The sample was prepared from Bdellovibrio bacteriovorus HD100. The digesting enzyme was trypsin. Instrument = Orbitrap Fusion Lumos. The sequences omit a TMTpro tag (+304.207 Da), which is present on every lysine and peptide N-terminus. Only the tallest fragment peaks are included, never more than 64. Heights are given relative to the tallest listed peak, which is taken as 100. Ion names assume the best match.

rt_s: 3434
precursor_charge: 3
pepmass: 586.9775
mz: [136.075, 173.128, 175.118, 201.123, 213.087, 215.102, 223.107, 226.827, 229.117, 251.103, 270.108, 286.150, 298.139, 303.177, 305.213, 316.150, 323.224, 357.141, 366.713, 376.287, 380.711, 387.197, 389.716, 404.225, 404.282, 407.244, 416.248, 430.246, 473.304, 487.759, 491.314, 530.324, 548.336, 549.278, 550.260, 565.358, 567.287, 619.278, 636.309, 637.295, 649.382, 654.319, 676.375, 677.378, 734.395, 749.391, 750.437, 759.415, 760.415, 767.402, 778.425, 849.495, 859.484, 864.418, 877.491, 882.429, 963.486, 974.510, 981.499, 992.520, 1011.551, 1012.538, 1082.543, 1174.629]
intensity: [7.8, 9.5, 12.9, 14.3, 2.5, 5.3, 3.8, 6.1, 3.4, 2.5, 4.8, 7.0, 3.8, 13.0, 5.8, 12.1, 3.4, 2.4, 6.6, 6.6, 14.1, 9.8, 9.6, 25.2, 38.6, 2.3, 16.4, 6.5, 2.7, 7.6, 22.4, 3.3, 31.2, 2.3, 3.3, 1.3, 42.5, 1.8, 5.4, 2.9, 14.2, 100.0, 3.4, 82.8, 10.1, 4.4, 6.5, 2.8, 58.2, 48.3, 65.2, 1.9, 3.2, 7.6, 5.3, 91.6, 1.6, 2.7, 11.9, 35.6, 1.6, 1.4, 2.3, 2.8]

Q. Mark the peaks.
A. [(175.118, "y(1)"), (303.177, "y(3)"), (404.225, "y(4)"), (567.287, "y(5)"), (654.319, "y(6)"), (767.402, "y(7)"), (882.429, "y(8)"), (981.499, "y(9)"), (1082.543, "y(10)"), (404.282, "b(1)"), (491.314, "b(2)"), (548.336, "b(3)"), (677.378, "b(4)"), (778.425, "b(5)"), (877.491, "b(6)"), (992.520, "b(7)"), (286.150, "y(3)-NH3"), (387.197, "y(4)-NH3"), (549.278, "y(5)-H2O"), (550.260, "y(5)-NH3"), (636.309, "y(6)-H2O"), (637.295, "y(6)-NH3"), (749.391, "y(7)-H2O"), (864.418, "y(8)-H2O"), (963.486, "y(9)-H2O"), (473.304, "b(2)-H2O"), (530.324, "b(3)-H2O"), (760.415, "b(5)-H2O"), (859.484, "b(6)-H2O"), (974.510, "b(7)-H2O"), (1174.629, "b(9)-H2O"), (376.287, "a(1)"), (649.382, "a(4)"), (849.495, "a(6)"), (173.128, "int(TV-CO)"), (201.123, "int(TV)"), (215.102, "int(VD)"), (223.107, "int(SY-CO)"), (229.117, "int(DL)"), (251.103, "int(SY)"), (298.139, "int(TVD-H2O)"), (316.150, "int(TVD)"), (136.075, "Imm-Y"), (305.213, "whole tag")]

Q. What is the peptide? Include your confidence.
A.
* VSGETVDLSYTGAR (0.99)

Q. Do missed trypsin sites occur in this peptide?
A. No site was missed.

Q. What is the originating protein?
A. PilZ domain-containing protein (Bd2524, Q6MK86), residues 145 to 158.